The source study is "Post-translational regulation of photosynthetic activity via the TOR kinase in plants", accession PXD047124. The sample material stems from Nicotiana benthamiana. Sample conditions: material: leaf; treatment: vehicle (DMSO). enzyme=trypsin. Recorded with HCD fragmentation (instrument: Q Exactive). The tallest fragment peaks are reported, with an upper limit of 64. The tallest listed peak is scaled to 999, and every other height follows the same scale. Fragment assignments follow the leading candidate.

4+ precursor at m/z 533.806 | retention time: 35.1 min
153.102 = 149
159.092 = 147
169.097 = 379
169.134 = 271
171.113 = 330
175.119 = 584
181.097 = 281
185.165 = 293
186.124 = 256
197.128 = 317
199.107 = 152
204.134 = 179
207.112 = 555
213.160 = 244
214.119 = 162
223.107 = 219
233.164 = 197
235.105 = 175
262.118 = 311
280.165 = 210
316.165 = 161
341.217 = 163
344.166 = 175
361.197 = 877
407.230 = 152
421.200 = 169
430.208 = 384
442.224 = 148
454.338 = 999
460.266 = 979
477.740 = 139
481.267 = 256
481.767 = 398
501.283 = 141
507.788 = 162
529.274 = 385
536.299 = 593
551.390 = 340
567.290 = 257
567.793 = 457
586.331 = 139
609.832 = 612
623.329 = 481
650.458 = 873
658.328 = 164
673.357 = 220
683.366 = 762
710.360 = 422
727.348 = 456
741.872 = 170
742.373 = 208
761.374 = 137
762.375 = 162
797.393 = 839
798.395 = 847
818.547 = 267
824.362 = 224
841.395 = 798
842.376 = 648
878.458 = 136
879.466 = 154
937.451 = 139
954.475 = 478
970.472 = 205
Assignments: 316.165 -> int PAF, 421.200 -> y9++, 430.208 -> int PAFN, 454.338 -> b4+, 477.740 -> y10++, 529.274 -> int PAFNV, 551.390 -> b5+, 650.458 -> b6+, 727.348 -> y8+, 741.872 -> y15++, 742.373 -> y15++ 13C, 818.547 -> b8+, 824.362 -> y9-NH3+, 841.395 -> y9+, 937.451 -> y10-NH3+, 954.475 -> y10+
Candidate peptides:
1. KLVLPVPAFNVINGGSHAGNK (0.90)
Monoisotopic mass: 2131.1902 Da
Share of listed intensity explained: 28%
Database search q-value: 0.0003
Precursor neutral mass: 2131.195 Da
Order not fixed by the main ion series: K1-L4, P7-A8, F9-V11, G14-K21